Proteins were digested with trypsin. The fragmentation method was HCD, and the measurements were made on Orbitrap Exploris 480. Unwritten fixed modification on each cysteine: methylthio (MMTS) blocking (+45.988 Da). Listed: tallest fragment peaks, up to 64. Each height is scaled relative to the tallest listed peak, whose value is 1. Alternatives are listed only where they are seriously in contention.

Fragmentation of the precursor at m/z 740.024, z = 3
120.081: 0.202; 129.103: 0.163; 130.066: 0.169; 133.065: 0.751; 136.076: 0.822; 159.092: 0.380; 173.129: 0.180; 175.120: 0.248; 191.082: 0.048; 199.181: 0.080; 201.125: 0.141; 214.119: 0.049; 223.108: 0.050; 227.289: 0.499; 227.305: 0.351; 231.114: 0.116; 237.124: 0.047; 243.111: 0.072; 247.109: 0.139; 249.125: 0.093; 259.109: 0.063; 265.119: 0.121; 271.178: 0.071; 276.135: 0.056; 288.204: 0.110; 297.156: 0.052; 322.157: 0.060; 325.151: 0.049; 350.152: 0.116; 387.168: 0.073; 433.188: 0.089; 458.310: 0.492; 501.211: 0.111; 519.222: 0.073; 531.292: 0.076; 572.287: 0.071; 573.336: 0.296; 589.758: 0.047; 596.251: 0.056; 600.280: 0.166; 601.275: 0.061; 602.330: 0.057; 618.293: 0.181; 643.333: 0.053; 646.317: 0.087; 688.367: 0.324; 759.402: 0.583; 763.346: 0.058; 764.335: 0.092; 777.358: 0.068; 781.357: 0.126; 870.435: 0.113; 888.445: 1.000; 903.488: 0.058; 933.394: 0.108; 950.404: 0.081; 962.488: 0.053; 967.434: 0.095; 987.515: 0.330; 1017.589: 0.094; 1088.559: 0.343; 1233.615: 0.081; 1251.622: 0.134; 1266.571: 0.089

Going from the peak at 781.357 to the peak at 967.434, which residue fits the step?
They sit 186.077 apart, and that matches tryptophan (W) (residue mass 186.079).

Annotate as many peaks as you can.
175.120 [y1]; 288.204 [y2]; 458.310 [y4]; 573.336 [y5]; 688.367 [y6]; 759.402 [y7]; 888.445 [y8]; 987.515 [y9]; 1088.559 [y10]; 1251.622 [y11]; 519.222 [b4]; 618.293 [b5]; 781.357 [b6]; 967.434 [b7]; 271.178 [y2-NH3]; 870.435 [y8-H2O]; 1233.615 [y11-H2O]; 259.109 [b2-H2O]; 387.168 [b3-H2O]; 501.211 [b4-H2O]; 600.280 [b5-H2O]; 763.346 [b6-H2O]; 764.335 [b6-NH3]; 950.404 [b7-NH3]; 249.125 [a2]; 173.129 [int(TV-CO)]; 201.125 [int(TV)]; 214.119 [int(NV)]; 237.124 [int(YT-CO)]; 243.111 [int(QN)]; 247.109 [int(YT-H2O)]; 265.119 [int(YT)]; 276.135 [int(FQ)]; 322.157 [int(YW-CO)]; 350.152 [int(YW)]; 120.081 [imm(F)]; 136.076 [imm(Y)]; 159.092 [imm(W)]

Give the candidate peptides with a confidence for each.
#1 EFQNVYWYTVEADDGIIR (0.99)